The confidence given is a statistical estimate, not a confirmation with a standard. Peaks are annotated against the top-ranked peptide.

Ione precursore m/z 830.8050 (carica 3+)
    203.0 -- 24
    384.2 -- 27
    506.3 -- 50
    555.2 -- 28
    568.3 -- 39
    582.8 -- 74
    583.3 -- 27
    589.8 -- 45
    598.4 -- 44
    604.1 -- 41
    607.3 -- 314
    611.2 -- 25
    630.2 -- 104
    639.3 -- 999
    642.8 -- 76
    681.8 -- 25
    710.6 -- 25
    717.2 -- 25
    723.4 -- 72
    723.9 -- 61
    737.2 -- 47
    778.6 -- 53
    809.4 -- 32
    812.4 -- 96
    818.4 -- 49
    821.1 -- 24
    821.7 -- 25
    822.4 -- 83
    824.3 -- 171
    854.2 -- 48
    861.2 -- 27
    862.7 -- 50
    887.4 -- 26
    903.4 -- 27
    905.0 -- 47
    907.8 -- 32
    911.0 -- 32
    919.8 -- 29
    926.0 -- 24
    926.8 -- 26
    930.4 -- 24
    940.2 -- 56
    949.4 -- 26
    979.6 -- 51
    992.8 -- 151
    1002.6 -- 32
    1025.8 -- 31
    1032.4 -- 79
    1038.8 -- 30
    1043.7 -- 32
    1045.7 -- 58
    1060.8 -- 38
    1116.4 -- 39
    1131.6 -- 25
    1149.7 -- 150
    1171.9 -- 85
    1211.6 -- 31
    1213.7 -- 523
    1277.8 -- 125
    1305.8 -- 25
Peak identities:
- 506.3: y4
- 604.1: b12^2
- 607.3: y11^2
- 639.3: b13^2
- 642.8: y12^2
- 992.8: b20^2
- 1043.7: b21^2
- 1045.7: y9
- 1213.7: y11
- 1277.8: b13
Interpretation: KLPAAEIDLAALAPAPDLTITEEK
Assignment confidence: probable, 90%
Lower-ranked matches: none found
Mods: none; Mass error: +12.2 ppm; Bonds covered: 5 of 23; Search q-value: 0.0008; Protein match: CO dehydrogenase/acetyl-CoA synthase delta subunit, TIM barrel (dsmv_0558, S7UU38); Location: 327-350; Order not fixed by the main ion series: K1-L12, P14-A15, P16-I20, E22-K24

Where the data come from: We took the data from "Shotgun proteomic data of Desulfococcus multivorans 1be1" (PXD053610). The sample analysed here came from Desulfococcus multivorans DSM 2059. Sample details: strain: 1be1 (DSM 2059); material: cells; extract: whole-cell lysate, tryptic digest (soluble proteins, shotgun). Enzymatic digestion was performed using trypsin. Acquisition was done on Bruker Daltonics amaZon series. Fragment tolerance: 0.5 m/z.